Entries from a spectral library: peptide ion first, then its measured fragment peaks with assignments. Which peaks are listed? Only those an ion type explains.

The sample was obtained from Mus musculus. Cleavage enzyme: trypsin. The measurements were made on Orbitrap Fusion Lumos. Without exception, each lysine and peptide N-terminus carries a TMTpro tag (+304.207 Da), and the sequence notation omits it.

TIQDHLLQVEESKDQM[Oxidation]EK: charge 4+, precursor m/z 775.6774
[110.071, 43%] Imm-H;
[305.214, 10%] cleaved tag;
[406.261, 10%] b1;
[451.319, 15%] y1;
[519.345, 11%] b2;
[580.362, 12%] y2;
[647.403, 17%] b3;
[663.398, 7%] y3-CH4SO;
[762.430, 83%] b4;
[791.457, 8%] y4-CH4SO;
[855.455, 5%] y4;
[871.494, 63%] a5;
[881.478, 5%] b5-H2O;
[899.489, 100%] b5;
[906.483, 6%] y5-CH4SO;
[984.578, 12%] a6;
[1012.573, 39%] b6;
[1125.657, 22%] b7;
[1253.715, 22%] b8;
[1352.784, 6%] b9;
[1425.815, 6%] y7-CH4SO;
[1489.810, 4%] y7;
[1683.901, 7%] y9-CH4SO;
[1747.903, 8%] y9;
[1782.970, 10%] y10-CH4SO;
[1846.972, 6%] y10;
[1911.031, 5%] y11-CH4SO;
[1958.011, 5%] y11-NH3;
[1975.028, 5%] y11;
[2024.123, 13%] y12-CH4SO;
[2088.115, 7%] y12
Probability correct: 0.99

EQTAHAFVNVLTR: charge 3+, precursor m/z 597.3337
[110.071, 100%] Imm-H;
[120.081, 9%] Imm-F;
[175.118, 24%] y1;
[181.107, 12%] internal AH-CO;
[209.102, 15%] internal AH;
[214.117, 6%] internal VN;
[305.213, 9%] cleaved tag;
[434.256, 19%] b1;
[488.317, 7%] y4;
[562.314, 21%] b2;
[591.661, 5%] precursor-NH3+++;
[602.360, 24%] y5;
[635.366, 6%] a3;
[645.351, 12%] b3-H2O;
[663.361, 37%] b3;
[701.429, 27%] y6;
[706.402, 12%] a4;
[716.387, 17%] b4-H2O;
[734.398, 99%] b4;
[843.461, 28%] a5;
[848.496, 70%] y7;
[871.456, 59%] b5;
[919.532, 91%] y8;
[942.493, 26%] b6;
[1056.590, 38%] y9;
[1089.563, 10%] b7;
[1127.624, 6%] y10;
[1188.628, 6%] b8;
[1228.674, 6%] y11;
[1302.671, 8%] b9
Probability correct: 0.99

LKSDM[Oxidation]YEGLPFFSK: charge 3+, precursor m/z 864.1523
[217.133, 27%] internal PF-CO;
[245.128, 30%] internal PF;
[305.214, 35%] cleaved tag;
[390.301, 11%] a1;
[418.298, 40%] b1;
[451.319, 64%] y1;
[465.272, 10%] y5++;
[538.352, 82%] y2;
[685.420, 50%] y3;
[832.482, 20%] y4;
[929.539, 100%] y5;
[1052.658, 52%] b4;
[1427.799, 21%] b7-CH4SO;
[1474.779, 8%] b7-NH3;
[1484.824, 67%] b8-CH4SO;
[1491.795, 12%] b7;
[1548.822, 27%] b8;
[1597.906, 25%] b9-CH4SO
Probability correct: 0.99

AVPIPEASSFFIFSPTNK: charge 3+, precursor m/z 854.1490
[120.080, 14%] Imm-F;
[199.107, 5%] internal PT;
[227.102, 15%] internal PE;
[233.164, 3%] internal FI-CO;
[235.107, 2%] internal SF;
[261.159, 3%] internal FI;
[298.139, 21%] internal PEA;
[305.214, 6%] cleaved tag;
[376.251, 10%] b1;
[385.171, 4%] internal PEAS;
[451.319, 9%] y1;
[475.319, 30%] b2;
[565.362, 10%] y2;
[572.370, 2%] b3;
[657.462, 6%] a4;
[666.409, 6%] y3;
[685.456, 100%] b4;
[745.451, 2%] y4-H2O;
[763.461, 45%] y4;
[782.508, 4%] b5;
[850.493, 20%] y5;
[911.550, 11%] b6;
[982.588, 22%] b7;
[997.562, 15%] y6;
[1051.610, 5%] b8-H2O;
[1069.618, 4%] b8;
[1110.643, 2%] y7;
[1138.639, 10%] b9-H2O;
[1257.711, 2%] y8;
[1285.709, 4%] b10-H2O
Probability correct: 0.99

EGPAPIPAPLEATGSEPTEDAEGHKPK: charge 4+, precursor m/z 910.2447
[141.102, 7%] internal PA-CO;
[169.097, 11%] internal PA;
[183.149, 23%] internal PI-CO;
[211.144, 20%] internal PI;
[305.215, 10%] cleaved tag;
[340.187, 26%] internal PLE;
[411.224, 16%] internal APLE;
[434.258, 19%] b1;
[451.320, 8%] y1;
[491.279, 16%] b2;
[508.277, 8%] internal PAPLE;
[548.373, 56%] y2;
[579.314, 5%] internal PAPLEA;
[631.375, 13%] a4;
[641.357, 6%] b4-H2O;
[659.369, 91%] b4;
[756.423, 21%] b5;
[841.511, 34%] a6;
[869.507, 100%] b6;
[980.676, 12%] y3;
[1009.602, 7%] a8;
[1037.596, 29%] b8;
[1174.756, 12%] y5;
[1374.838, 16%] y7;
[1489.868, 6%] y8;
[1817.007, 51%] y11;
[2033.080, 5%] y13;
[2090.105, 17%] y14;
[2191.152, 15%] y15;
[2262.186, 11%] y16;
[2391.235, 6%] y17;
[2601.371, 7%] y19
Probability correct: 0.99